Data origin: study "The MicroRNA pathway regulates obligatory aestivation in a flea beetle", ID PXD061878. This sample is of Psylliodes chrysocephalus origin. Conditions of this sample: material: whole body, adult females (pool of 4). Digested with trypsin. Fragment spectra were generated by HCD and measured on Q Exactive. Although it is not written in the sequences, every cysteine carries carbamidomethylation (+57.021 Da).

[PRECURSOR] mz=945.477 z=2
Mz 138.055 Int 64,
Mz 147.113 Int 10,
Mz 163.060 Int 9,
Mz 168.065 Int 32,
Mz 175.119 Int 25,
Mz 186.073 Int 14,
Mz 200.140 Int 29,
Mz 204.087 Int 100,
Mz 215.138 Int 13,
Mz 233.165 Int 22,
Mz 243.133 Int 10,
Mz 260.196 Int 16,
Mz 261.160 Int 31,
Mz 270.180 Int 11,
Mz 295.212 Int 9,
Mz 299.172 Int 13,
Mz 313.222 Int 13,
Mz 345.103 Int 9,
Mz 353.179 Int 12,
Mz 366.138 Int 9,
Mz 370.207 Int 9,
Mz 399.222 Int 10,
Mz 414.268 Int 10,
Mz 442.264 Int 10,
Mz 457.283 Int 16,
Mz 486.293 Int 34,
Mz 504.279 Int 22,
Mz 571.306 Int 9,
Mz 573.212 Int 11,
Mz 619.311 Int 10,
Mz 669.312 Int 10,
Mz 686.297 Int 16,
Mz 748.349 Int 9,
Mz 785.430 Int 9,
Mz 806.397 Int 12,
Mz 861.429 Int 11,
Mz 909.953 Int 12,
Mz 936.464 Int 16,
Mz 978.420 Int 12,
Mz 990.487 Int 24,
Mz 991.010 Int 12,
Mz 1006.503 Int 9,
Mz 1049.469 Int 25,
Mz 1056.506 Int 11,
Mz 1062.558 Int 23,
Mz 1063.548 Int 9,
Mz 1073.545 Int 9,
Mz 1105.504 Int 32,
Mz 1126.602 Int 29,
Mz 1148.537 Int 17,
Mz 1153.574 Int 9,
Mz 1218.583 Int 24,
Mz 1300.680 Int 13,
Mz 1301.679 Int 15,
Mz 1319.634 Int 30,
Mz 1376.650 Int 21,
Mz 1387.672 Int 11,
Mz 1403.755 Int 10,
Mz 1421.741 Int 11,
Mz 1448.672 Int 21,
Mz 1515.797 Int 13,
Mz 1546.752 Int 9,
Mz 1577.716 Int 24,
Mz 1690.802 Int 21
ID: AKLEQ[Deamidated]TLDELEDSLER (very likely, 90%)
Monoisotopic mass: 1888.9266 Da | Intensity explained: 31% | Cleavages seen: 12 of 15 | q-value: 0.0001
Ions assigned: y1+ = 175.119, b2+ = 200.140, b3-H2O+ = 295.212, b3+ = 313.222, a4+ = 414.268, b4+ = 442.264, y4+ = 504.279, b5+ = 571.306, y5+ = 619.311, y6+ = 748.349, b7+ = 785.430, y7+ = 861.429, y15++ = 909.953, precursor-H2O++ = 936.464, y9+ = 1105.504, y10+ = 1218.583, y11+ = 1319.634, y12+ = 1448.672, y13+ = 1577.716, y14+ = 1690.802